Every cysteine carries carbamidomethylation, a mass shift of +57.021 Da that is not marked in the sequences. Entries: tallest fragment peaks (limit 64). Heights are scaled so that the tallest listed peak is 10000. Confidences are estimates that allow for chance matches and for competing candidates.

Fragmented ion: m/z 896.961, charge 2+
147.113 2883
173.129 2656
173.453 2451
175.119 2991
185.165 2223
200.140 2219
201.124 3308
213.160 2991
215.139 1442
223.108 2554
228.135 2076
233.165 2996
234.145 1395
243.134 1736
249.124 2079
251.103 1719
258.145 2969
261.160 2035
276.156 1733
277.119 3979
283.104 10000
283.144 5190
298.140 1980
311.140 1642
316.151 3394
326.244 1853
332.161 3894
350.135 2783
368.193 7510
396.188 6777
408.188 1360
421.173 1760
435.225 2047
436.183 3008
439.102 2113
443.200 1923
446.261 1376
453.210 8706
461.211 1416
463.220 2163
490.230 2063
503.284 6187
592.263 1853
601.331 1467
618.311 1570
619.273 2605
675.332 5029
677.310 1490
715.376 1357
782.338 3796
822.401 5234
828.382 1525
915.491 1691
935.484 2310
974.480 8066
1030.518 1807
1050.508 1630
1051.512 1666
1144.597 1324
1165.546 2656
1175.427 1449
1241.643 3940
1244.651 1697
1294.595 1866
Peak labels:
y1 147.11
y2 234.15
y9 1144.60
y10 1241.64
b3 283.10
b4 396.19
b5 453.21
b5-NH3 436.18
a4 368.19
int(YQE) 421.17
int(PTYQ) 490.23
int(PTYQE) 619.27
int(PTYQEY) 782.34
Shortlist:
* (-17.03)-QGNLGVPTYQEYIISK [90%]
PTMs: cyclisation to pyroglutamate on the N-terminus
Formula: C82H125N19O26
Calculated monoisotopic mass: 1791.9043 Da
Explained intensity: 30%
Cleavages seen: 7 of 15
From protein: Creatinase (HMPREF0397_1178, D5RD93)
Organism: Fusobacterium nucleatum
Likely also present: ISDFIEIPSINTEADK, charge 2, m/z 896.45; its peaks: b2 201.12, b3 316.15, b4 463.22, y6 677.31, y9 974.48

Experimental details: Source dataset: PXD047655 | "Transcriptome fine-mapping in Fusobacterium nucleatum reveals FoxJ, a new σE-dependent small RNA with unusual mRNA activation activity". The sample was taken from Fusobacterium nucleatum subsp. nucleatum ATCC 23726. Conditions of this sample: strain: ATCC 23726; material: cells; genome: NZ_CP028109.1. Proteins were digested with trypsin. MS/MS on Orbitrap Fusion, fragmentation by HCD.